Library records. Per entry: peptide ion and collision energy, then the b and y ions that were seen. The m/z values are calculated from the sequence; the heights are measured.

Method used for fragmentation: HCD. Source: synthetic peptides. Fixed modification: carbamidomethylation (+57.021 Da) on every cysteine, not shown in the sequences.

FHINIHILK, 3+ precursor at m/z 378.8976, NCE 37
> 147.113 0.939 (y1)
> 187.144 0.105 (y3^2)
> 255.674 0.082 (y4^2)
> 260.197 0.641 (y2)
> 285.135 1.000 (b2)
> 312.216 0.015 (y5^2)
> 373.281 0.142 (y3)
> 381.706 0.034 (b6^2)
> 398.219 0.310 (b3)
> 510.340 0.133 (y4)
> 512.262 0.234 (b4)
> 623.424 0.030 (y5)
> 625.346 0.157 (b5)
> 737.467 0.062 (y6)
> 762.405 0.021 (b6)

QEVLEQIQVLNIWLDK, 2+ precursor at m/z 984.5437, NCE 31
> 147.113 0.113 (y1)
> 258.108 0.841 (b2)
> 262.140 0.310 (y2)
> 357.177 0.946 (b3)
> 375.224 0.368 (y3)
> 470.261 0.283 (b4)
> 561.303 0.935 (y4)
> 599.304 0.243 (b5)
> 674.387 0.241 (y5)
> 727.362 0.238 (b6)
> 788.430 0.572 (y6)
> 840.446 0.166 (b7)
> 901.514 0.738 (y7)
> 920.514 0.015 (y15^2)
> 968.505 0.098 (b8)
> 1000.583 0.537 (y8)
> 1067.573 0.107 (b9)
> 1128.641 1.000 (y9)
> 1180.657 0.024 (b10)
> 1241.725 0.705 (y10)
> 1369.784 0.545 (y11)
> 1498.826 0.508 (y12)
> 1611.911 0.307 (y13)
> 1710.979 0.101 (y14)

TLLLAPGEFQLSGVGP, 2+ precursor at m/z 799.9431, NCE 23
> 116.071 0.021 (y1)
> 173.092 0.123 (y2)
> 215.139 0.164 (b2)
> 328.223 0.356 (b3)
> 441.307 0.218 (b4)
> 512.344 0.385 (b5)
> 529.298 0.032 (y6)
> 609.397 0.014 (b6)
> 657.357 0.024 (y7)
> 795.461 0.019 (b8)
> 804.425 0.022 (y8)
> 990.489 0.033 (y10)
> 1087.542 1.000 (y11)
> 1158.579 0.301 (y12)
> 1271.663 0.090 (y13)
> 1384.747 0.030 (y14)
> 1426.794 0.099 (b14)
> 1483.816 0.017 (b15)